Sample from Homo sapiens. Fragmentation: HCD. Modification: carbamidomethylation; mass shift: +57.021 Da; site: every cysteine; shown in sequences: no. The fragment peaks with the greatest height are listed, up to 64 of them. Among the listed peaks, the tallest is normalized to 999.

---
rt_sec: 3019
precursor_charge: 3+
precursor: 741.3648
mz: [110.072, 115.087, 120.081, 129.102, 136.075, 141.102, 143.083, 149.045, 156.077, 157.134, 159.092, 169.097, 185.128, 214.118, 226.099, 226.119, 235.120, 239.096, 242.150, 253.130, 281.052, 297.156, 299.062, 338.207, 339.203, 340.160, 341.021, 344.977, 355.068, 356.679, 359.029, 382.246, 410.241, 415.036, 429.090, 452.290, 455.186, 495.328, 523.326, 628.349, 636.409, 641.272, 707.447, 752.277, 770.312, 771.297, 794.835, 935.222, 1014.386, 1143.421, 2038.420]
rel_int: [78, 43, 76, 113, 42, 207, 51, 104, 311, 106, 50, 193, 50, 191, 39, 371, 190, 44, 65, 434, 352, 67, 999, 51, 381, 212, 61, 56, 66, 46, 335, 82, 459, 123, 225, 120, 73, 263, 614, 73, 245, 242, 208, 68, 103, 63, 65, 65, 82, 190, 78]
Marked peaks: 110.072: immonium H; 120.081: immonium F; 141.102: a(2); 156.077: y(1); 157.134: internal IA-CO; 159.092: immonium W; 169.097: b(2); 185.128: internal IA; 226.119: internal PQ; 235.120: y(2)-H2O; 242.150: internal QL; 253.130: y(2); 297.156: b(3); 339.203: internal PQL; 340.160: y(3); 382.246: a(4); 410.241: b(4); 452.290: internal PQLL; 455.186: y(4); 495.328: a(5); 523.326: b(5); 636.409: b(6); 641.272: y(5); 707.447: b(7); 770.312: y(6); 1014.386: y(8); 1143.421: y(9)
Candidates:
1) APQLLIAPFKEEDEWDSPH (0.99)
Mods: none
Chemical formula: C102H148N24O32
Precursor mass error: +1.5 ppm
Backbone bonds with an ion: 14 of 18
Source protein: Prolyl 4-hydroxylase subunit alpha-2 (P4HA2, O15460)
Protein positions: 319-337
Measured neutral mass: 2221.073 Da
Order taken from the database: A1-P2, P8-K10, E12-D13